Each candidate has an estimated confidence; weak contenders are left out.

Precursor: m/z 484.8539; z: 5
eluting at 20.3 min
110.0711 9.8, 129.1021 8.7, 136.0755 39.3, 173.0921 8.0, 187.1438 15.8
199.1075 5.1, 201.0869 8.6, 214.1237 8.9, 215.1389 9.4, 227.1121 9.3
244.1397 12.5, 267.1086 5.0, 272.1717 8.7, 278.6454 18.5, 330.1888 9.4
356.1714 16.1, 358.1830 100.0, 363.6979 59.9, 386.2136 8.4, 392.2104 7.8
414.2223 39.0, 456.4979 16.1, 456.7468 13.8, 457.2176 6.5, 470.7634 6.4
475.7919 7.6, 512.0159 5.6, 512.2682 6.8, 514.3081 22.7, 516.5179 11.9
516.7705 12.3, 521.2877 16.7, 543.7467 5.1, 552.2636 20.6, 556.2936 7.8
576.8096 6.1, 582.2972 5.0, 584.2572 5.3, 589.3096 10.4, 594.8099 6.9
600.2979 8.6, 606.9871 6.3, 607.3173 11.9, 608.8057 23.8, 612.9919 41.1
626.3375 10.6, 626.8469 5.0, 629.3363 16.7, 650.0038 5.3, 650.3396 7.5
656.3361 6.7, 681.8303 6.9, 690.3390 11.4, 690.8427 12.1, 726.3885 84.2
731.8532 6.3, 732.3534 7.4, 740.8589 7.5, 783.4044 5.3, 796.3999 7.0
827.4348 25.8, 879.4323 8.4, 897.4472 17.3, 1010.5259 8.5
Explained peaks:
  272.1717 y2
  386.2136 y3
  514.3081 y4
  629.3363 y5
  726.3885 y6
  363.6979 y6^2+
  827.4348 y7
  414.2223 y7^2+
  470.7634 y8^2+
  521.2877 y9^2+
  589.3096 y14^3+
  612.9919 y15^3+
  244.1397 b2
  358.1830 b3
  552.2636 b9^2+
  608.8057 b10^2+
  690.3390 b11^2+
  740.8589 b12^2+
  227.1121 b2-17
  543.7467 b9-17^2+
  600.2979 b10-17^2+
  681.8303 b11-17^2+
  731.8532 b12-18^2+
  732.3534 b12-17^2+
  330.1888 a3
  173.0921 int EA-28
  187.1438 int TI-28
  199.1075 int TP
  201.0869 int EA
  215.1389 int TI
  136.0755 imm(Y)
  690.8427 b11^2+ iso1
Top candidate: SRNPEAYRELYTITPDKNPR 99%
Modified residues: none; Monoisotopic mass: 2419.2244 Da; Mass error: +3.6 ppm; Explained intensity: 70%; Cleavages seen: 14 of 19; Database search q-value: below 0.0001; Protein match: Aconitate hydratase (Amuc_0904, B2UQK1); Taxon: Akkermansia muciniphila; Observed mass: 2419.233 Da; Order not fixed by the main ion series: S1-R2, P4-E5, Y7-E9, P19-R20

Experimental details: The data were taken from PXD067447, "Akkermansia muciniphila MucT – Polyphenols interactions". Sample organism: Akkermansia muciniphila ATCC BAA-835. Sample conditions: strain: MucT (ATCC BAA-835); material: cells; medium: basal medium; treatment: vehicle control; time: 21 h. Proteolysis was carried out with trypsin. How were the spectra acquired? On Orbitrap Exploris 480, using HCD.